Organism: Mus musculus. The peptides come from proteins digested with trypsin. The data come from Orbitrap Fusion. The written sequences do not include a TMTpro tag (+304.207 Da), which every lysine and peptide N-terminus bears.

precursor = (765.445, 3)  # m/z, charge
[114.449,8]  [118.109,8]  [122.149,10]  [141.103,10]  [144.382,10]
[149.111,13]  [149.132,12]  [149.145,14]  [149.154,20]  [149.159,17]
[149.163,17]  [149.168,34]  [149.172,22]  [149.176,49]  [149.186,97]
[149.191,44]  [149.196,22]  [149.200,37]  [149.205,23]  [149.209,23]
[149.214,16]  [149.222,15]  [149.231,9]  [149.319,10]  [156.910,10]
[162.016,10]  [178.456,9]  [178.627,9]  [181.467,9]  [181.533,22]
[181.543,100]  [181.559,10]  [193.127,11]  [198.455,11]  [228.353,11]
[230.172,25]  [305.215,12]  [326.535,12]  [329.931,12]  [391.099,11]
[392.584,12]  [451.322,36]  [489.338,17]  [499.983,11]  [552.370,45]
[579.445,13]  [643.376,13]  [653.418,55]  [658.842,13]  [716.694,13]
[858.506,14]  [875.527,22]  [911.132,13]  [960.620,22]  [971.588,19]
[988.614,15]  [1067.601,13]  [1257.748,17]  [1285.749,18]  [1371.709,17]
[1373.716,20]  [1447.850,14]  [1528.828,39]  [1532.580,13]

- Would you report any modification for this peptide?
  No.

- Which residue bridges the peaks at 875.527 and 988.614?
  That is a gap of 113.087, so it matches leucine or isoleucine (L/I) (residue mass 113.084).

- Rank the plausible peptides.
  ALRETLPAEQDLTTK, 0.99

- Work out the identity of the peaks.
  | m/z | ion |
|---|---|
| 451.322 | y1 |
| 552.370 | y2 |
| 653.418 | y3 |
| 489.338 | b2 |
| 875.527 | b5 |
| 988.614 | b6 |
| 1285.749 | b9 |
| 643.376 | b9^2 |
| 1528.828 | b11 |
| 858.506 | b5-NH3 |
| 971.588 | b6-NH3 |
| 960.620 | a6 |
| 1257.748 | a9 |
| 305.215 | tag ion |

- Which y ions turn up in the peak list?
  y1, y2 and y3.

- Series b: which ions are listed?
  b2, b5, b6, b9 and b11.